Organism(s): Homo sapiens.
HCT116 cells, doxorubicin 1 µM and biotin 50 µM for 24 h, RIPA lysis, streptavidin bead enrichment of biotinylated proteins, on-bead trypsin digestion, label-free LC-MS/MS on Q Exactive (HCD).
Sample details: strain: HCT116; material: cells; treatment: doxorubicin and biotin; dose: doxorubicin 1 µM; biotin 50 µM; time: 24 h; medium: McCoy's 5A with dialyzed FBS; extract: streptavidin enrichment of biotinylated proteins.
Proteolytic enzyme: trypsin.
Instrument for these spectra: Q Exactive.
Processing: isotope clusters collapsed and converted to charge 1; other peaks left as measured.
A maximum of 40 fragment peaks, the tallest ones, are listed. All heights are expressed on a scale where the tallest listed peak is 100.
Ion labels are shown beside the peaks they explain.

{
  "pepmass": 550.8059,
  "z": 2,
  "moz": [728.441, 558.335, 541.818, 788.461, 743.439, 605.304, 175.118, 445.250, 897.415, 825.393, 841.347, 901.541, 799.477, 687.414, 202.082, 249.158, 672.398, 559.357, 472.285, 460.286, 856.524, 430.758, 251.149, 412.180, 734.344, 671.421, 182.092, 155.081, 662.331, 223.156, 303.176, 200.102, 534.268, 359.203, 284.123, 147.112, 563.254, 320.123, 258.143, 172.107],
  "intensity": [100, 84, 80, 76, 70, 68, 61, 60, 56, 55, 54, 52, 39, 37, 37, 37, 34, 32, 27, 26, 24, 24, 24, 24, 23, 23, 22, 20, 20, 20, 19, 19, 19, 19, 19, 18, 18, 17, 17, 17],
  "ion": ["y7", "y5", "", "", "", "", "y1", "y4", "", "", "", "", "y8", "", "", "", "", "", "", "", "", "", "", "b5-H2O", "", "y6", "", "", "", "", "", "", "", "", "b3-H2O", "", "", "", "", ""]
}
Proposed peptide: EATAGIIGVNR - 0.99
PTMs: none
Formula: C46H81N15O16
Backbone bonds with an ion: 6 of 10
Neutral mass: 1099.597 Da
Specificity: one end was not made by the enzyme
Order taken from the database: E1-T3, G8-N10